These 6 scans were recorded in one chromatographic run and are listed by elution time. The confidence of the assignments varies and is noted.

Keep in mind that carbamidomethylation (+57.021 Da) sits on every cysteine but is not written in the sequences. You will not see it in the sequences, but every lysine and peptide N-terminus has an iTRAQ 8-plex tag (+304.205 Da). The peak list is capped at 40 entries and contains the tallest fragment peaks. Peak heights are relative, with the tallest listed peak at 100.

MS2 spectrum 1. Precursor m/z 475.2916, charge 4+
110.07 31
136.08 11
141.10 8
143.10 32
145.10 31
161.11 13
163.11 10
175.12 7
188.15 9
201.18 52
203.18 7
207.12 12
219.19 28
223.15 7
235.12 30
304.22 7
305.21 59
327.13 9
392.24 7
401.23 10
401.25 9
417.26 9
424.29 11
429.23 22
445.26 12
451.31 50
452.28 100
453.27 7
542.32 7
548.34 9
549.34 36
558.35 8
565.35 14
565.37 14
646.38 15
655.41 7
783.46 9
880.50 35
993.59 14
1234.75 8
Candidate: FPPPHIIQVNK
Estimated probability: 0.99
Competing matches: none found
Theoretical neutral mass: 1897.1399 Da
Error: -1.4 ppm
Share of listed intensity explained: 52%
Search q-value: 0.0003
Assignments: 110.07 = imm(H), 207.12 = internal-PH-CO, 235.12 = internal-PH, 424.29 = a_1, 429.23 = internal-PPPH, 445.26 = internal-PPHI, 451.31 = y_1, 452.28 = b_1, 548.34 = y_2-NH3, 549.34 = b_2, 565.37 = y_2, 646.38 = b_3, 880.50 = b_5, 993.59 = b_6, 1234.75 = b_8

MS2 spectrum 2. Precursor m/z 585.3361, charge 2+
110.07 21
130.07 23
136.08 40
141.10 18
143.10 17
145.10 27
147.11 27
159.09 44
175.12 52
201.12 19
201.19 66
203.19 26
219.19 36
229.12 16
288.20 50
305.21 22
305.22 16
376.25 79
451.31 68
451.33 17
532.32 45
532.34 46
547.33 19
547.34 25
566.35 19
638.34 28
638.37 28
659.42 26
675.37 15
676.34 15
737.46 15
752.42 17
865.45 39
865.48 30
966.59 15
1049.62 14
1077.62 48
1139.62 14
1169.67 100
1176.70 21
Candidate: AFDLMLR
Estimated probability: 0.65
Competing matches: none found
Assignments: 175.12 = y_1, 288.20 = y_2, 305.21 = intact tag, 376.25 = b_1, 638.34 = b_3, 1169.67 = parent

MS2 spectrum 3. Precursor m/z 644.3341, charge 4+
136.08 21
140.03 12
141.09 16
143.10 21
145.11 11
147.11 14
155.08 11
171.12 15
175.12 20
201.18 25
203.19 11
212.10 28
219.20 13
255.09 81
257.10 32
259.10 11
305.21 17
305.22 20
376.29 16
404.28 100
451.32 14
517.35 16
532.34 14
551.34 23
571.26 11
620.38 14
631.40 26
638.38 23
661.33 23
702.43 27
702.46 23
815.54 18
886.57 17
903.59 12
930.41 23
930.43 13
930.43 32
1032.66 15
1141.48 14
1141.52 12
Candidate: VFSPGSAEAVALPNPGDYHWR
Estimated probability: 0.90
Competing matches: none found
Theoretical neutral mass: 2573.2970 Da
Error: +4.0 ppm
Share of listed intensity explained: 32%
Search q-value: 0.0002
Assignments: 136.08 = imm(Y), 175.12 = y_1, 376.29 = a_1, 404.28 = b_1, 551.34 = b_2, 571.26 = y_9(2+), 620.38 = b_3-H2O, 638.38 = b_3, 661.33 = y_4, 930.43 = y_7, 1141.52 = y_9

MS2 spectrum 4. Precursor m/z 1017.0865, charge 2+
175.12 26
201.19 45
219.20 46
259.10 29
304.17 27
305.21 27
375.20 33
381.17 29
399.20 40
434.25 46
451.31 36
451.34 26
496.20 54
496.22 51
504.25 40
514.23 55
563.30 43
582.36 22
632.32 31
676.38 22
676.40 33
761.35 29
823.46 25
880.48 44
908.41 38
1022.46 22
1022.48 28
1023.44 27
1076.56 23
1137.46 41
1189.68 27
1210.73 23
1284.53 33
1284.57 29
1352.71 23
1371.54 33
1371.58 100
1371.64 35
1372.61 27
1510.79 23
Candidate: EELFGPVLYVMK
Estimated probability: 0.99
Competing matches: none found
Theoretical neutral mass: 2032.1528 Da
Error: +2.8 ppm
Share of listed intensity explained: 23%
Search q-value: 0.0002
Assignments: 305.21 = intact tag, 434.25 = b_1, 451.31 = y_1, 563.30 = b_2, 582.36 = y_2, 676.38 = b_3, 823.46 = b_4, 880.48 = b_5, 1189.68 = b_8, 1210.73 = y_8

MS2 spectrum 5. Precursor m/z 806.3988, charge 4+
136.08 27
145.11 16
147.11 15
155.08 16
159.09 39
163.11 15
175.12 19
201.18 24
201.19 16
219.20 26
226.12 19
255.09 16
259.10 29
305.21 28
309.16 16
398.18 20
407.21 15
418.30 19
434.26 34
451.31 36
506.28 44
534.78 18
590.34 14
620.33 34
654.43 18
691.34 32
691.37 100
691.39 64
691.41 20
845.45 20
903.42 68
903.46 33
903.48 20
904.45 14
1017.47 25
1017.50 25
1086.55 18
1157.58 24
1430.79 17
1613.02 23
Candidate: EWAPGATSAALIGDFNNWNPNADVMTR
Estimated probability: 0.90
Competing matches: none found
Theoretical neutral mass: 3221.5507 Da
Error: +4.8 ppm
Share of listed intensity explained: 49%
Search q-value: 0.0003
Assignments: 155.08 = internal-PG, 159.09 = imm(W), 175.12 = y_1, 226.12 = internal-APG, 305.21 = intact tag, 398.18 = internal-WNP, 407.21 = y_3, 434.26 = b_1, 506.28 = y_4, 620.33 = b_2, 691.37 = b_3, 845.45 = b_5, 903.42 = y_8, 1017.47 = y_9, 1086.55 = b_8-H2O, 1157.58 = b_9-H2O

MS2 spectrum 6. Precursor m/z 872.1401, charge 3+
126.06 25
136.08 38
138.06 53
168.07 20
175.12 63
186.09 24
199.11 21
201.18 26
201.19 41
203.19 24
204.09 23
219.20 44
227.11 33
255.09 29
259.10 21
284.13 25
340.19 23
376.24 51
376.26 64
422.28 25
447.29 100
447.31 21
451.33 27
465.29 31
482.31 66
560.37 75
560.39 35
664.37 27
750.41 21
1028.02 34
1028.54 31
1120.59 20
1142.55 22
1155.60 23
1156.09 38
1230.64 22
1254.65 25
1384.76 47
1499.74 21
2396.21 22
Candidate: AALPELTDDLLEEMMRPPLR
Estimated probability: 0.90
Competing matches: none found
Theoretical neutral mass: 2613.3813 Da
Error: +6.6 ppm
Share of listed intensity explained: 39%
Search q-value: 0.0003
Assignments: 175.12 = y_1, 340.19 = internal-LPE, 447.29 = b_2, 482.31 = y_4, 560.37 = b_3, 1028.02 = y_17(2+), 1155.60 = b_18-NH3(2+), 1156.09 = b_18-NH3(2+) isotope, 1230.64 = b_9, 1254.65 = y_10-NH3, 1384.76 = y_11, 1499.74 = y_12

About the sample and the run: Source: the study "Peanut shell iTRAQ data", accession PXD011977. Sample source (organism): Arachis hypogaea. The sample: run type: fraction series; material: shell; extract: high-pH reversed-phase peptide fraction; itraq channels: mixed treatment conditions. Proteolysis was carried out with trypsin. Source instrument: TripleTOF 5600.